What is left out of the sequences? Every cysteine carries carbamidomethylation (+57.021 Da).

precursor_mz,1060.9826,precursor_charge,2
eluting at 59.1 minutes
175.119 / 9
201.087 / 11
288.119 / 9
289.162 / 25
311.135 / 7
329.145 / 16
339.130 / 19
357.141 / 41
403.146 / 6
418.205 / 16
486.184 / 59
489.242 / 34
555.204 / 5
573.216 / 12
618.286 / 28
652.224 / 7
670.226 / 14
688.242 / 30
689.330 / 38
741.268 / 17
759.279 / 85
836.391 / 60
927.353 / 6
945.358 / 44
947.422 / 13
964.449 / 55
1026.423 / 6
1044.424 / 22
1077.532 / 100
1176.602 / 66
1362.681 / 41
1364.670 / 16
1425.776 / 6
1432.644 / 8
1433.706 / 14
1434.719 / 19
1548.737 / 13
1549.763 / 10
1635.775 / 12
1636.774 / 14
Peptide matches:
1. (pyro)-QSSAESDAWVLQFAEAENR, 99%
Calculated mass: 2119.9447 Da
Mass error: +2.8 ppm
From protein: Putative nucleotidyltransferase MAB21L1 (MAB21L1, Q13394)
Protein positions: 222-240
Taxon: Homo sapiens
Measured neutral mass: 2119.951 Da
Order not shown by the fragments: Q1-A4
Labelled peaks: 1077.532 y9, 759.279 b8, 1176.602 y10, 836.391 y7, 486.184 b5, 964.449 y8, 945.358 b9, 357.141 b4, 1362.681 y11, 489.242 y4, 688.242 b7, 618.286 y5, 289.162 y2, 1044.424 b10, 339.130 b4-H2O, 1434.719 y12 13C, 741.268 b8-H2O, 329.145 a4, 418.205 y3, 1433.706 y12, 1636.774 y14 13C, 670.226 b7-H2O, 1548.737 y13, 947.422 y8-NH3, 1635.775 y14, 573.216 b6, 201.087 internal-AE, 175.119 y1, 288.119 internal-SAE, 1432.644 b13, 927.353 b9-H2O, 1026.423 b10-H2O, 403.146 internal-AESD, 555.204 b6-H2O

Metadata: Derived from Homo sapiens. The peptides result from digestion with trypsin. Fragmentation | HCD.